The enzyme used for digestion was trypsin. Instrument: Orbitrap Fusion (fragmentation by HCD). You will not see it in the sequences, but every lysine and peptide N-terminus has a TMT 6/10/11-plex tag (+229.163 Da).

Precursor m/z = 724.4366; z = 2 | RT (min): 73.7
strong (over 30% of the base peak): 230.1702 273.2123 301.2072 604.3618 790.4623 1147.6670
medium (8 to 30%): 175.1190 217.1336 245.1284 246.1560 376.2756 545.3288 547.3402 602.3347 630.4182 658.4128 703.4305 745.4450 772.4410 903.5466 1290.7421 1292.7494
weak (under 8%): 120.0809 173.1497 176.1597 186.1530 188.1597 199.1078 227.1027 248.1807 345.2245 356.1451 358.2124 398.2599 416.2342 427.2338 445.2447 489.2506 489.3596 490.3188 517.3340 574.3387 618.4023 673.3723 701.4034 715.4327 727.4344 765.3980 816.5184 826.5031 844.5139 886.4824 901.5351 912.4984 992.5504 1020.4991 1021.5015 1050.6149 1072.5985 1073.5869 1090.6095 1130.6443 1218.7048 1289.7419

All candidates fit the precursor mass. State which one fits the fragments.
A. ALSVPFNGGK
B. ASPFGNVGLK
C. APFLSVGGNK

Candidate C.

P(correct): 99%
Identified fragments:
* 120.0809 = imm(F)
* 217.1336 = int(PF-CO)
* 230.1702 = cleaved tag
* 245.1284 = int(PF)
* 273.2123 = a1
* 301.2072 = b1
* 358.2124 = int(PFL)
* 376.2756 = y1
* 398.2599 = b2
* 445.2447 = int(PFLS)
* 490.3188 = y2
* 517.3340 = a3
* 545.3288 = b3
* 547.3402 = y3
* 574.3387 = y9(2+)
* 604.3618 = y4
* 630.4182 = a4
* 658.4128 = b4
* 703.4305 = y5
* 715.4327 = parent-H2O(2+)
* 727.4344 = b5-H2O
* 745.4450 = b5
* 790.4623 = y6
* 816.5184 = a6
* 826.5031 = b6-H2O
* 844.5139 = b6
* 901.5351 = b7
* 903.5466 = y7
* 1050.6149 = y8
* 1072.5985 = b9
* 1130.6443 = y9-NH3
* 1147.6670 = y9